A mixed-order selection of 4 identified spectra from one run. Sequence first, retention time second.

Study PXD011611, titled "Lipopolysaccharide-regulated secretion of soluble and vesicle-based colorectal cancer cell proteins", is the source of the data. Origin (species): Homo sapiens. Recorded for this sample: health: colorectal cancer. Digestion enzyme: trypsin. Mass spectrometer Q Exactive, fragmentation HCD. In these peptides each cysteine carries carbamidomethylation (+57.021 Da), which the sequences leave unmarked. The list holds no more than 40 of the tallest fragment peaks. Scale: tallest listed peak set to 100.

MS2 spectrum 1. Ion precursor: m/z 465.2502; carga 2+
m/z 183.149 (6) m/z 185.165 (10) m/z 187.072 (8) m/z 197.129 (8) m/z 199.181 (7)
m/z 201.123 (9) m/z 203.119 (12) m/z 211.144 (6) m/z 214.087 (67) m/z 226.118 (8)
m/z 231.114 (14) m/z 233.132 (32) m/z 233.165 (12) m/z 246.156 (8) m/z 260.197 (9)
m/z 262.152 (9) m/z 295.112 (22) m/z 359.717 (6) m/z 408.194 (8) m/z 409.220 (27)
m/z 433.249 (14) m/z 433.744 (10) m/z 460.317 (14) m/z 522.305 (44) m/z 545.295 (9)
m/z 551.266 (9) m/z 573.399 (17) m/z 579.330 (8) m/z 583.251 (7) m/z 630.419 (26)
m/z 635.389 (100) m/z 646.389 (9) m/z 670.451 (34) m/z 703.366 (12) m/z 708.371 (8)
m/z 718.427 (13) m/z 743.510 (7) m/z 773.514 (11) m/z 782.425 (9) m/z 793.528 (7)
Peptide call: FM(+15.99)LLFSR (prob. 0.99)
Interpreted peaks:
* 231.11 = b_2-CH4SO
* 262.15 = y_2
* 295.11 = b_2
* 408.19 = b_3
* 409.22 = y_3
* 433.25 = parent-CH4SO(2+)
* 522.31 = y_4
* 635.39 = y_5
* 718.43 = y_6-CH4SO
* 782.43 = y_6
Recorded at 58.9 min

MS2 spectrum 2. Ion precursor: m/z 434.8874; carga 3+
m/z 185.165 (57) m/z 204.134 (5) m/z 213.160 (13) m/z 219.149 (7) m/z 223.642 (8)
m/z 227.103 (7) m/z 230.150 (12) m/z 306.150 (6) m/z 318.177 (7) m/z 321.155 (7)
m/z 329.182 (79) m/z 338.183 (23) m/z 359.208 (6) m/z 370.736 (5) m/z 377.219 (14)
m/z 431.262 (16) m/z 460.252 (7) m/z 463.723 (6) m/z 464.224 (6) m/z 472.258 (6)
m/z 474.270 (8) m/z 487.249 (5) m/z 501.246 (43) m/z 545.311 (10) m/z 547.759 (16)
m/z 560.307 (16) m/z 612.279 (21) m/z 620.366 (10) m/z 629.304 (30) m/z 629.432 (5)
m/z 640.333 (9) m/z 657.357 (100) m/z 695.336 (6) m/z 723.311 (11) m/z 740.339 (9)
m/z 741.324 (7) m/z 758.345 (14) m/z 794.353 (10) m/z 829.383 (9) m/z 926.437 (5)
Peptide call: TKFPAEQYYR (prob. 0.99)
Interpreted peaks:
* 230.15 = b_2
* 321.16 = y_2-NH3
* 338.18 = y_2
* 359.21 = b_3-H2O
* 377.22 = b_3
* 463.72 = y_7(2+)
* 464.22 = y_7(2+) 13C
* 474.27 = b_4
* 501.25 = y_3
* 545.31 = b_5
* 612.28 = y_4-NH3
* 629.30 = y_4
* 740.34 = y_5-H2O
* 741.32 = y_5-NH3
* 758.35 = y_5
* 829.38 = y_6
* 926.44 = y_7
Recorded at 32.2 min

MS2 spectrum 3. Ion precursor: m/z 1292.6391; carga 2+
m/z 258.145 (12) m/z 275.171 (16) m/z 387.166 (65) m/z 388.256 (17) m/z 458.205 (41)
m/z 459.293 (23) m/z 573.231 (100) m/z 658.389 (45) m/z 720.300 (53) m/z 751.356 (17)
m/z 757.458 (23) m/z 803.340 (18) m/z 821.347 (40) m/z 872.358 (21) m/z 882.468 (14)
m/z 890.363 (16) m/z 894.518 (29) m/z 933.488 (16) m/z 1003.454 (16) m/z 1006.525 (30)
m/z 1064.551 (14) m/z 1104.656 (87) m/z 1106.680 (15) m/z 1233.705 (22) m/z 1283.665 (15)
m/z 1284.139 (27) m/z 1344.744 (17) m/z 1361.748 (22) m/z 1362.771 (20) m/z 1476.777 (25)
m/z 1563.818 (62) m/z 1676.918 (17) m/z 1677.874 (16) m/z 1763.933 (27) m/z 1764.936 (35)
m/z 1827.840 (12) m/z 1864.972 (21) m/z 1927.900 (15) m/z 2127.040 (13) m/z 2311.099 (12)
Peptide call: (-17.03)-QFQADFTSLSDQEPLHVAQALQK (prob. 0.99)
Interpreted peaks:
* 258.15 = y_2-NH3
* 275.17 = y_2
* 387.17 = b_3
* 388.26 = y_3
* 458.21 = b_4
* 459.29 = y_4
* 573.23 = b_5
* 658.39 = y_6
* 720.30 = b_6
* 757.46 = y_7
* 803.34 = b_7-H2O
* 821.35 = b_7
* 882.47 = y_16(2+)
* 890.36 = b_8-H2O
* 894.52 = y_8
* 1003.45 = b_9-H2O
* 1006.53 = y_18(2+)
* 1104.66 = y_10
* 1233.71 = y_11
* 1284.14 = parent-NH3(2+)
* 1344.74 = y_12-NH3
* 1361.75 = y_12
* 1476.78 = y_13
* 1563.82 = y_14
* 1676.92 = y_15
* 1763.93 = y_16
* 1764.94 = y_16 13C
* 1827.84 = b_16
* 1864.97 = y_17
Recorded at 75.9 min

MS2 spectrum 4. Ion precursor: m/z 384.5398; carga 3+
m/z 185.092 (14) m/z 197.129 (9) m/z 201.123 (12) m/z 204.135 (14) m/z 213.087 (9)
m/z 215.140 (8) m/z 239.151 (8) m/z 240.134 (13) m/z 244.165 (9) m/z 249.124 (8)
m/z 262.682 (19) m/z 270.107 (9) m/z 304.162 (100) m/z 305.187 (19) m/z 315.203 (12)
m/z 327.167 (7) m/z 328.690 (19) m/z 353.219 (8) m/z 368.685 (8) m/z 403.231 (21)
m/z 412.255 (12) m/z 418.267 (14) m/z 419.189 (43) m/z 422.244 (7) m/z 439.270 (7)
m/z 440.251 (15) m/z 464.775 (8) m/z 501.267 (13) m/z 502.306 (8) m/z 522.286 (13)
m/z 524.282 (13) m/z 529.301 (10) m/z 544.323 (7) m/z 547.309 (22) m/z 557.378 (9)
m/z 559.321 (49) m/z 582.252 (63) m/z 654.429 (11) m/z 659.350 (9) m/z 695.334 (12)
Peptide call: QKSILYDER (prob. 0.99)
Interpreted peaks:
* 201.12 = int. SI
* 239.15 = b_2-H2O
* 240.13 = b_2-NH3
* 304.16 = y_2
* 327.17 = b_3-NH3
* 419.19 = y_3
* 439.27 = b_4-H2O
* 440.25 = b_4-NH3
* 582.25 = y_4
* 695.33 = y_5
Recorded at 25.5 min